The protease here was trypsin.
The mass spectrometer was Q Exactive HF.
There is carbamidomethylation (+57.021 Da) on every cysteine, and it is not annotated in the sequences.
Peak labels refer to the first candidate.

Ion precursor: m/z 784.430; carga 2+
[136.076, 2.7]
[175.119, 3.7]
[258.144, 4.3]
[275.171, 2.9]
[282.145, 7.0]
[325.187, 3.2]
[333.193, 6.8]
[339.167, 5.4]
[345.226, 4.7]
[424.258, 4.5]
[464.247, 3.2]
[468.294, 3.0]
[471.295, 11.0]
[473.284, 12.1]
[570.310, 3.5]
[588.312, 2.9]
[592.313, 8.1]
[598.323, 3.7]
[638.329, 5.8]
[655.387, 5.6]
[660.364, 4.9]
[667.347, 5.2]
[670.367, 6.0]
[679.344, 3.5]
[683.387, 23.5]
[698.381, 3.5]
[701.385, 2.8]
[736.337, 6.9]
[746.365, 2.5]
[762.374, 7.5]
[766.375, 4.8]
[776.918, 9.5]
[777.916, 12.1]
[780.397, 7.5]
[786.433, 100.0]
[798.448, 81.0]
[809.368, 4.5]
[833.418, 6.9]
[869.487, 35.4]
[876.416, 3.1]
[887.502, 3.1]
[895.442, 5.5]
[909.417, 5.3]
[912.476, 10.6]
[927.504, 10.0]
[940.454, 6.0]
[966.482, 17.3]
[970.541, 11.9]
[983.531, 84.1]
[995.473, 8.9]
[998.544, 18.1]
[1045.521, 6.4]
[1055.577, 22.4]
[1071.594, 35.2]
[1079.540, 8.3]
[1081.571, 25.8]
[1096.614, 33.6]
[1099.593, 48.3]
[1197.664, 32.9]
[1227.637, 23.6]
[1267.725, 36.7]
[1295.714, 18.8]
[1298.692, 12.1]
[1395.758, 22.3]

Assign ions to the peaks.
175.119 is y1, 473.284 is y4, 588.312 is y5, 798.448 is y7, 869.487 is y8, 983.531 is y9, 1096.614 is y10, 1197.664 is y11, 1395.758 is y13, 698.381 is y13^2, 683.387 is y6-H2O, 598.323 is PTTLNA internal

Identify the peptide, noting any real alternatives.
ATPTTLNAPIDLQGR
P(correct): 98%

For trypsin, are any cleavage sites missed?
It has none.